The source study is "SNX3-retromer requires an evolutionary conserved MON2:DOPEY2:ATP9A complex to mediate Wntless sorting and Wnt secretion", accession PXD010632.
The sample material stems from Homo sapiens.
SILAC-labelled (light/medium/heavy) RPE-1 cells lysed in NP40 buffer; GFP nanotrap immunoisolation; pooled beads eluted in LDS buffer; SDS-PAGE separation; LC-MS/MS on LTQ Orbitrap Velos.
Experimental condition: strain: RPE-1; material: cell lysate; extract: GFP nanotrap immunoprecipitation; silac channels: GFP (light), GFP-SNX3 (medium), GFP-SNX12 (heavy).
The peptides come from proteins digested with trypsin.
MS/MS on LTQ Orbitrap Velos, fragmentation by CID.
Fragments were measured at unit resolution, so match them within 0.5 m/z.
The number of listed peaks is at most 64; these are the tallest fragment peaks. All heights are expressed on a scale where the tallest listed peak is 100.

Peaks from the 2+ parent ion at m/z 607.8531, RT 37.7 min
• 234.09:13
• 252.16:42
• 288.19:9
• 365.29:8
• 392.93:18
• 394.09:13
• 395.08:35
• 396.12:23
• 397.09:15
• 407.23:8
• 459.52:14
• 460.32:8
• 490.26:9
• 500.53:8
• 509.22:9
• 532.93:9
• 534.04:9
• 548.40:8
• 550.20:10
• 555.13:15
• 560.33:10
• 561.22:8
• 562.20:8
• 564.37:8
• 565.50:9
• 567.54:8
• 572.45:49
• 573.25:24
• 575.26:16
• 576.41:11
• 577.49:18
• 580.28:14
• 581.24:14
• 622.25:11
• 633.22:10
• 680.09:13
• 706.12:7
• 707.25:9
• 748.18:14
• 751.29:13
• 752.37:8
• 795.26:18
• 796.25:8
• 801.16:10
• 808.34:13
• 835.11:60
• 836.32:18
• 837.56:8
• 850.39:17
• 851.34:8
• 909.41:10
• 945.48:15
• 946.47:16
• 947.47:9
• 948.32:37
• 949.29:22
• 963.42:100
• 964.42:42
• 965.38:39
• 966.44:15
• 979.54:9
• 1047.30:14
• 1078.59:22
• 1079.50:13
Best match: K[+8.0142]LEENEVIPK[+8.0142]
Confidence: 99%
Modifications: a heavy SILAC label on K1 and a heavy SILAC label on K10; Share of listed intensity explained: 33%; From protein: Syndecan-4 (SDC4, P31431); Precursor neutral mass: 1213.692 Da
Fragment assignments:
• 234.09:13 y2-H2O
• 252.16:42 y2
• 288.19:9 n/a
• 365.29:8 y3
• 392.93:18 n/a
• 394.09:13 n/a
• 395.08:35 n/a
• 396.12:23 n/a
• 397.09:15 n/a
• 407.23:8 n/a
• 459.52:14 n/a
• 460.32:8 n/a
• 490.26:9 b4-H2O
• 500.53:8 n/a
• 509.22:9 n/a
• 532.93:9 n/a
• 534.04:9 n/a
• 548.40:8 n/a
• 550.20:10 n/a
• 555.13:15 n/a
• 560.33:10 n/a
• 561.22:8 n/a
• 562.20:8 n/a
• 564.37:8 n/a
• 565.50:9 n/a
• 567.54:8 n/a
• 572.45:49 n/a
• 573.25:24 n/a
• 575.26:16 y5-H2O
• 576.41:11 n/a
• 577.49:18 n/a
• 580.28:14 n/a
• 581.24:14 n/a
• 622.25:11 b5
• 633.22:10 n/a
• 680.09:13 n/a
• 706.12:7 n/a
• 707.25:9 y6
• 748.18:14 n/a
• 751.29:13 b6
• 752.37:8 b6 isotope
• 795.26:18 n/a
• 796.25:8 n/a
• 801.16:10 n/a
• 808.34:13 n/a
• 835.11:60 n/a
• 836.32:18 n/a
• 837.56:8 n/a
• 850.39:17 b7
• 851.34:8 b7 isotope
• 909.41:10 n/a
• 945.48:15 b8-H2O
• 946.47:16 b8-NH3
• 947.47:9 n/a
• 948.32:37 n/a
• 949.29:22 n/a
• 963.42:100 b8
• 964.42:42 b8 isotope
• 965.38:39 n/a
• 966.44:15 n/a
• 979.54:9 n/a
• 1047.30:14 n/a
• 1078.59:22 y9
• 1079.50:13 y9 isotope